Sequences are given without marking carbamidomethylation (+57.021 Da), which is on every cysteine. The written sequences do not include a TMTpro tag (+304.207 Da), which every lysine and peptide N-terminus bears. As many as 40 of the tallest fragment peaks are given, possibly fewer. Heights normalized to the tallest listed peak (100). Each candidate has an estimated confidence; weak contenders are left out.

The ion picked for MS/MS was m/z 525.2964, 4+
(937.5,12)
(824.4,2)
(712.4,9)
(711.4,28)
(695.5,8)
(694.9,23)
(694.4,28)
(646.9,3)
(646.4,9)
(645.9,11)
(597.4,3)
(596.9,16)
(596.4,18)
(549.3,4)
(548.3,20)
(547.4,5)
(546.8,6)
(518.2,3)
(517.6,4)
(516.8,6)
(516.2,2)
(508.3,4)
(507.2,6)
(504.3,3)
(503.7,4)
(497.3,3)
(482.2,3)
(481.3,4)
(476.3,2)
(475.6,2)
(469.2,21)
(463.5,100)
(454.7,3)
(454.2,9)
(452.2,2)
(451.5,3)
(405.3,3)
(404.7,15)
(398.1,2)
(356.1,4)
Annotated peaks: [(546.8, "y10++"), (596.4, "y11++"), (645.9, "y12++"), (694.4, "y13++"), (463.5, "y13+++"), (548.3, "b3+"), (711.4, "b4+"), (404.7, "b5++"), (454.2, "b6++"), (405.3, "a2+"), (549.3, "b3+ 13C"), (712.4, "b4+ 13C")]
Best match: GADYPVVEALPGILSHR
Probability: 0.90
Modifications: only the fixed ones | Formula: C89[13C]7H153N23[15N]2O27 | Calculated mass: 2097.1543 Da | Explained intensity: 60% | Bonds covered: 5 of 16 | Protein: Phytase-like domain-containing protein (KY5_0552, A0A291Q1F8) | Position in protein: 230-246 | Precursor neutral mass: 2097.156 Da | Order taken from the database: G1-D3, E8-R17

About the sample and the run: The sample analysed here came from Streptomyces formicae. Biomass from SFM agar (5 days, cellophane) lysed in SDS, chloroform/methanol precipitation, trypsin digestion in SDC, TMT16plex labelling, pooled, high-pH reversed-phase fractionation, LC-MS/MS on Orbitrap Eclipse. Conditions of this sample: material: whole-cell biomass; medium: SFM agar; time: 5 days growth. Digestion of the proteins employed trypsin. MS/MS on Orbitrap Eclipse, fragmentation by CID. Fragment tolerance: 0.5 m/z.